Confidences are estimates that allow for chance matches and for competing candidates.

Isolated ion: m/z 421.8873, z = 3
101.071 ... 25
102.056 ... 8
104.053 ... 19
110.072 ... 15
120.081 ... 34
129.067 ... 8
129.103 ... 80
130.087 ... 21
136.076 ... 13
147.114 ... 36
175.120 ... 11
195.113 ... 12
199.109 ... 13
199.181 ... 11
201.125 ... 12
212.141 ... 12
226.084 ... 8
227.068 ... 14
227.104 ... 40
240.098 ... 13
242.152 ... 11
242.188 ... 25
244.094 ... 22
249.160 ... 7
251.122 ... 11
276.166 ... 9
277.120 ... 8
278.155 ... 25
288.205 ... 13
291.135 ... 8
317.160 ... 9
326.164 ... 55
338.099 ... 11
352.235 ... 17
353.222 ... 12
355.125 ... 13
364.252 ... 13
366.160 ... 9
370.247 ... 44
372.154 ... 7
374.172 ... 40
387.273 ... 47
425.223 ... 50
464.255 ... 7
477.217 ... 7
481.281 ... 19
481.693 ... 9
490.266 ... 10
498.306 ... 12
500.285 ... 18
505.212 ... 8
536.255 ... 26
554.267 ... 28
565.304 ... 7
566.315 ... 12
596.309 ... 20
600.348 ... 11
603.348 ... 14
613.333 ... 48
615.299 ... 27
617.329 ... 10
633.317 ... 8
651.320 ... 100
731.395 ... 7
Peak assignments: y(1) = 147.114, y(2) = 278.155, y(3) = 425.223, y(4) = 554.267, y(5) = 651.320, y(5)++ = 326.164, b(2) = 242.188, b(3) = 370.247, b(4) = 498.306, b(5) = 613.333, y(1)-H2O = 129.103, y(1)-NH3 = 130.087, y(4)-H2O = 536.255, y(5)-H2O++ = 317.160, b(3)-H2O = 352.235, b(3)-NH3 = 353.222, b(4)-NH3 = 481.281, b(5)-NH3 = 596.309, internal-PE-CO = 199.109, internal-PE = 227.104, internal-LQ = 242.152, internal-QD = 244.094, internal-EF = 277.120, internal-QQD = 372.154, internal-PEF = 374.172, internal-PEFM = 505.212, Q immonium = 101.071, E immonium = 102.056, M immonium = 104.053, F immonium = 120.081
Putative IDs:
#1 KLQQDPEFMK [0.99]
Elemental formula: C56H90N14O17S; Calculated mass: 1262.6329 Da; Precursor mass error: +5.7 ppm; Intensity explained: 68%; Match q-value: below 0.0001; Protein: Cytochrome c nitrite reductase subunit NrfA (nrfA, Q72EF3); Neutral mass: 1262.640 Da; Order not fixed by the main ion series: K1-L2

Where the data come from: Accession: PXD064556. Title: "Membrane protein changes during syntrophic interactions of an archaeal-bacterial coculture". Species listed for the study: Nitratidesulfovibrio vulgaris str. Hildenborough and Methanococcus maripaludis S2. Digestion: trypsin. Acquisition: HCD on Orbitrap Exploris 480.